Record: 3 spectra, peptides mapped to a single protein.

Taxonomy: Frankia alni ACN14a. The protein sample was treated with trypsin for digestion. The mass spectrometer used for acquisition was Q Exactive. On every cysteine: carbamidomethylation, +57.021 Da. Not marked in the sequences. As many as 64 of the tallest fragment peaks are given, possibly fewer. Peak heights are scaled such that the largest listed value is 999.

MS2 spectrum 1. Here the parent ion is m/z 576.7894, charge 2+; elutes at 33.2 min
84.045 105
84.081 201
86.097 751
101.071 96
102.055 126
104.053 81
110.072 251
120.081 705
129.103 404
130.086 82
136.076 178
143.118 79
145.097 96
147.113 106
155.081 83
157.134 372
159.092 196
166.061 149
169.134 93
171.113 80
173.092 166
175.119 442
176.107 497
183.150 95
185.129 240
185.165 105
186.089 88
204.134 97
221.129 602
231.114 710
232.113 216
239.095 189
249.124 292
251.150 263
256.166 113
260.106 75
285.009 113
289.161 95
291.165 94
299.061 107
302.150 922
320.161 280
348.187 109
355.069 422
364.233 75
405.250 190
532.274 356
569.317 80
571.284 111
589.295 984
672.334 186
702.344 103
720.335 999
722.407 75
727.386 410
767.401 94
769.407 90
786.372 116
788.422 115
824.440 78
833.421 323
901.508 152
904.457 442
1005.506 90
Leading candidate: FTAIMGPSGSGK
Assignment confidence: 99%
Peaks accounted for:
147.11,y1
204.13,y2
291.17,y3
348.19,y4
532.27,y6
589.30,y7
720.34,y8
833.42,y9
904.46,y10
1005.51,y11
249.12,b2
320.16,b3
129.10,y1-H2O
130.09,y1-NH3
571.28,y7-H2O
231.11,b2-H2O
302.15,b3-H2O
221.13,a2
145.10,internal-TA-CO
155.08,internal-GP
157.13,internal-AI-CO
173.09,internal-TA
185.13,internal-AI
84.08,imm K-NH3
86.10,imm L/I
104.05,imm M
120.08,imm F

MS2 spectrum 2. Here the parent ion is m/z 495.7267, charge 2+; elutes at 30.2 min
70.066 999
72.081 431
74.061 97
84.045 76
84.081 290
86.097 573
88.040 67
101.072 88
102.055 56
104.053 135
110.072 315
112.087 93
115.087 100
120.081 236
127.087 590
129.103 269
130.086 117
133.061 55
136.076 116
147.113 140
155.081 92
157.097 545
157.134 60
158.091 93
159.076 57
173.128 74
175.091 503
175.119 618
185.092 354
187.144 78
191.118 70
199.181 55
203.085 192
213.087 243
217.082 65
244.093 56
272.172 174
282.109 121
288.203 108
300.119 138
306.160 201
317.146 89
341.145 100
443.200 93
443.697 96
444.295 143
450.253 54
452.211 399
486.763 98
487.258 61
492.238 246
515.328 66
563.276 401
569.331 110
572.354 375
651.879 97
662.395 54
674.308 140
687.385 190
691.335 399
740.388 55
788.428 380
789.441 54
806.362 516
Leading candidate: SPDQAWMR
Assignment confidence: 99%
Peaks accounted for:
175.12,y1
306.16,y2
492.24,y3
563.28,y4
691.34,y5
806.36,y6
452.21,y7²⁺
185.09,b2
300.12,b3
158.09,y1-NH3
674.31,y5-NH3
443.70,y7-NH3²⁺
282.11,b3-H2O
157.10,a2
213.09,internal-PD
244.09,internal-DQ
341.15,internal-PDQ
70.07,imm P
84.05,imm Q-NH3
88.04,imm D
101.07,imm Q
104.05,imm M
112.09,imm R-NH3

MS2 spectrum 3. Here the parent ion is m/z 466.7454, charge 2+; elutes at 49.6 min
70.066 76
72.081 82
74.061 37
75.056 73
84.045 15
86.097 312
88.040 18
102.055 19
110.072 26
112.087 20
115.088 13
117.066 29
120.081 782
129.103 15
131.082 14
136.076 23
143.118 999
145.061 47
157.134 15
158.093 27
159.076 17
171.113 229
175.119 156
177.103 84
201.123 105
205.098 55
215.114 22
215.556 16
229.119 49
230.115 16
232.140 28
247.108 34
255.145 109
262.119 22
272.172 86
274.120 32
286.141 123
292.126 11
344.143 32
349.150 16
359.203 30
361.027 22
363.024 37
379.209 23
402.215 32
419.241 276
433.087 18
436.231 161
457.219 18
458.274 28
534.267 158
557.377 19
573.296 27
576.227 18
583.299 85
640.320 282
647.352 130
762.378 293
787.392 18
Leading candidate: GIDLDFPR
Assignment confidence: 99%
Peaks accounted for:
175.12,y1
272.17,y2
419.24,y3
534.27,y4
647.35,y5
762.38,y6
171.11,b2
286.14,b3
158.09,y1-NH3
255.15,y2-NH3
402.22,y3-NH3
143.12,a2
201.12,internal-ID-CO
229.12,internal-ID
344.14,internal-DLD
70.07,imm P
86.10,imm L/I
88.04,imm D
112.09,imm R-NH3
120.08,imm F

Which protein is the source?
Transport protein of outer membrane lipoproteins (ABC superfamily, atp_bind) (Partial match) (FRAAL2864, Q0RLU6).

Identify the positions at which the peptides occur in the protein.
GIDLDFPR (36-43), FTAIMGPSGSGK (46-57), SPDQAWMR (127-134).

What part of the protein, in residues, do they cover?
6%, that is 28 of 464 residues.